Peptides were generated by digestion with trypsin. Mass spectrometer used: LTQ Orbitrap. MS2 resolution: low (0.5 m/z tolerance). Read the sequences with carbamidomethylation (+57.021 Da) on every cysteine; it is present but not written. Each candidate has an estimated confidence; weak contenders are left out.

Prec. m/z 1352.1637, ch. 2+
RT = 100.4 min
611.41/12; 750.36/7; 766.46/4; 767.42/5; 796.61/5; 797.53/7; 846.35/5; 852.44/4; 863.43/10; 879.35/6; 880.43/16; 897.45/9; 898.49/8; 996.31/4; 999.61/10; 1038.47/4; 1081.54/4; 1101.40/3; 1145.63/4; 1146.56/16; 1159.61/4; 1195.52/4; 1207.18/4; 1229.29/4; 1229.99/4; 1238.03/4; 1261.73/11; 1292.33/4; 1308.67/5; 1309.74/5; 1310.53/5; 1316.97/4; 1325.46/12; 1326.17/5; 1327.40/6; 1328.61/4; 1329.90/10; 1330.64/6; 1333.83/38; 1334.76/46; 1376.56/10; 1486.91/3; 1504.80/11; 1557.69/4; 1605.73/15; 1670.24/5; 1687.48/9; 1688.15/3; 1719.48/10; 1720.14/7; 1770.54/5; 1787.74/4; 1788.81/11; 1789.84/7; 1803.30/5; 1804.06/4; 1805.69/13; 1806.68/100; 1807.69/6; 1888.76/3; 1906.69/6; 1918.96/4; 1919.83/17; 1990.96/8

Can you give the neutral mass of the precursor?
First m/z − 1.00728, then × 2: 2702.313 Da.

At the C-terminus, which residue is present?
That is lysine (K).

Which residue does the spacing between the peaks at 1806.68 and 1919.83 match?
Observed difference: 113.15. Matching residue: leucine or isoleucine (L/I). Residue mass: 113.08.

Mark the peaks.
y5 611.41, b8-H2O 766.46, b8-NH3 767.42, y7 797.53, b9-H2O 879.35, b9-NH3 or y8-H2O 880.43, b9 897.45, y9 999.61, b11-NH3 1081.54, y10 1146.56, y21^2 1159.61, y11 1261.73, b13-H2O 1309.74, y12 1376.56, y13 1504.80, b15 1557.69, y14 1605.73, b17-H2O 1787.74, b17-NH3 or y16-H2O 1788.81, b17 1805.69, y16 1806.68, y16+i 1807.69, b18-H2O 1888.76, b18 1906.69, y17 1919.83, y18 1990.96

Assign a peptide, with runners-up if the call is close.
#1 INSAVNNAISNTQDDFTTSVDVMLK[Label:13C(6)] - 99%